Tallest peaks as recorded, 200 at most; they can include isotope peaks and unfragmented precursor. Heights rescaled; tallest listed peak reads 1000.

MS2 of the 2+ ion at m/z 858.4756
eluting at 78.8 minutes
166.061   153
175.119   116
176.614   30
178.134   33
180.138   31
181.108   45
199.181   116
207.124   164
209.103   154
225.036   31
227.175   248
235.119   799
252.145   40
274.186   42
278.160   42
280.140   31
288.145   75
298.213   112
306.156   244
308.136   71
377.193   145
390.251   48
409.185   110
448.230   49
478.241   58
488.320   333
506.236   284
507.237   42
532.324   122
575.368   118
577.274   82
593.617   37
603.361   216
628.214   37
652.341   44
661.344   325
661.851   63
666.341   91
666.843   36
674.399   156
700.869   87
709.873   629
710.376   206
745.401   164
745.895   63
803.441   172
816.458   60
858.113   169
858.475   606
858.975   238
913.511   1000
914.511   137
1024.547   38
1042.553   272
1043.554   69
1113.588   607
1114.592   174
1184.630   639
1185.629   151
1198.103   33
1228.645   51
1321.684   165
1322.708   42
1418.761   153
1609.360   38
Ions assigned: 175.119 y1, 181.108 internal HA-CO, 199.181 a2, 207.124 internal PH-CO, 209.103 internal HA, 227.175 b2, 235.119 internal PH, 274.186 y2, 280.140 internal HAA, 298.213 b3, 306.156 internal APH, 377.193 internal APHA, 409.185 internal HAAE, 488.320 y4, 506.236 internal PHAAE, 507.237 internal PHAAE 13C, 532.324 b5, 575.368 a6, 603.361 b6, 652.341 y13-H2O^2, 661.344 y13^2, 661.851 y13^2 13C, 674.399 b7, 700.869 y14-H2O^2, 709.873 y14^2, 710.376 y14^2 13C, 803.441 b8, 816.458 y8, 858.475 parent^2, 858.975 parent^2 13C, 913.511 y9, 914.511 y9 13C, 1024.547 b11-H2O, 1184.630 y12, 1185.629 y12 13C, 1228.645 b13, 1321.684 y13
Call: LLAPHAAEPAAADTLVR
How sure: 0.99
Modified residues: none
Formula: C76H126N22O23
Calculated monoisotopic mass: 1714.9366 Da
Error: +0.0 ppm
From protein: Uncharacterized protein (CHLRE_03g179901v5, A0A2K3DXQ3)
Residues: 381-397

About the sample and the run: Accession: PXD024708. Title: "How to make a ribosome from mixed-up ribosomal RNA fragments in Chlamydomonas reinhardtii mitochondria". Species of origin: Chlamydomonas reinhardtii. Protease for the digest: trypsin. The mass spectrometer used for acquisition was Q Exactive.